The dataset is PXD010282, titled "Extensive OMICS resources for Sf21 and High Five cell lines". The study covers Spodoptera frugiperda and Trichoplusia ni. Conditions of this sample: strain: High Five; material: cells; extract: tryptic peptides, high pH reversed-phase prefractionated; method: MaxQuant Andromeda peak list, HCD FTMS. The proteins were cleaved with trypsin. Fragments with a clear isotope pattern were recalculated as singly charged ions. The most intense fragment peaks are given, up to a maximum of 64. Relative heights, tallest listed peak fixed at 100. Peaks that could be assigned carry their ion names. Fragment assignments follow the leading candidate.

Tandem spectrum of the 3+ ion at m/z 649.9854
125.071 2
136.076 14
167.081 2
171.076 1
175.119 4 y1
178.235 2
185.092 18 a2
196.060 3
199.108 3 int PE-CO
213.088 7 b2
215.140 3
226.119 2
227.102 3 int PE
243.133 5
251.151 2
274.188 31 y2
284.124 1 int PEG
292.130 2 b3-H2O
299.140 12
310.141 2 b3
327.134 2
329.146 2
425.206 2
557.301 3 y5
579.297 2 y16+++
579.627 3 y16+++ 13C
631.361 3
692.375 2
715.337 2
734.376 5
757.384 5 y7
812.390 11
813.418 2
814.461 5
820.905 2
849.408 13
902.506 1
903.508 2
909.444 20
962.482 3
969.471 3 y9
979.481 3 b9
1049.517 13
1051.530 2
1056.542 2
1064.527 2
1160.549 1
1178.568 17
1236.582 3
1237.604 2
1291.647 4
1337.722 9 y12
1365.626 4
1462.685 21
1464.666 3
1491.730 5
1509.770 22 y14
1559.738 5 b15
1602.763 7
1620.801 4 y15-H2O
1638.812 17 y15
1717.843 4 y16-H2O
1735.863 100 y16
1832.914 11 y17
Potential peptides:
- DPPEGDVIRPDAEPADVR (confident, 99%)
Mass error: +0.5 ppm; Backbone bonds with an ion: 11 of 17; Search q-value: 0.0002; Species: Trichoplusia ni; Observed mass: 1946.934 Da; Order not fixed by the main ion series: G5-D6, V7-R9, P10-D11, A12-E13, P14-A15